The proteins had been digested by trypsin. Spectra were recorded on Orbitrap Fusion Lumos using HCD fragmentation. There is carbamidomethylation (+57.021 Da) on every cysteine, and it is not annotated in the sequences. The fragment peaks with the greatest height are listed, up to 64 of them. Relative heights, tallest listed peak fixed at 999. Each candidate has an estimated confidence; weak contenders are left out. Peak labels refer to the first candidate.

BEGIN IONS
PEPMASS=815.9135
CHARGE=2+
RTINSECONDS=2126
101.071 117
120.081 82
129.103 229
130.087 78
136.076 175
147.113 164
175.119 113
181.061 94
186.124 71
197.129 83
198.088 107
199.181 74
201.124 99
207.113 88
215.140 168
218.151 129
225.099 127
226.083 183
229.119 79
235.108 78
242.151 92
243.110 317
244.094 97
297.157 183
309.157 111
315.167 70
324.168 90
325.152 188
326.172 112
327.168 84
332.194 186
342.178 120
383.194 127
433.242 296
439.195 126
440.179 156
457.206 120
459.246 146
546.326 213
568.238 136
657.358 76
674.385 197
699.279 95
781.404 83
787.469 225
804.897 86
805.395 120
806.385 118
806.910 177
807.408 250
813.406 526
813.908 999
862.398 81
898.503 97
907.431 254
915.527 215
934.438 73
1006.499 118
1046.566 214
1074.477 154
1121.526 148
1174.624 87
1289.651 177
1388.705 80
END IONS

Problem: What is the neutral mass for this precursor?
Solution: 1629.812 Da [(m/z − 1.00728) × 2].

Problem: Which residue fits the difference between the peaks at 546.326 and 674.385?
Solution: It works out to 128.059, which fits glutamine (Q) (residue mass 128.059).

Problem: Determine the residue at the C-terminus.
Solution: Lysine (K)

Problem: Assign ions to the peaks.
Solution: 101.071 a1, 129.103 y1-18, 130.087 y1-17, 147.113 y1, 197.129 LT-18 internal, 201.124 y2-17, 215.140 LT internal, 218.151 y2, 225.099 b2-18, 226.083 b2-17, 242.151 QL internal, 243.110 b2, 244.094 DQ internal, 315.167 y3-17, 324.168 b3-18, 325.152 b3-17, 332.194 y3, 342.178 b3, 433.242 y4, 439.195 b4-18, 440.179 b4-17, 457.206 b4, 546.326 y5, 568.238 b5-17, 657.358 y6-17, 674.385 y6, 699.279 b6-17, 787.469 y7, 806.910 precursor-18^2+, 807.408 precursor-17^2+, 898.503 y8-17, 915.527 y8, 1046.566 y9, 1174.624 y10, 1289.651 y11

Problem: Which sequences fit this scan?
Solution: QNVDQMQLQLTNAK
How sure: 99%

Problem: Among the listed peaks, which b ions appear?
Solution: b2, b3 and b4.

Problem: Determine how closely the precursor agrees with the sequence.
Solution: The m/z calculates to 815.9145, so the error is -1.2 ppm.

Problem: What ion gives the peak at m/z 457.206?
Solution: m/z 457.206 is labelled b4, which refers to the first 4 residues (QNVD), charge 1+.

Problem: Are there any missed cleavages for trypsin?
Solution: No, none.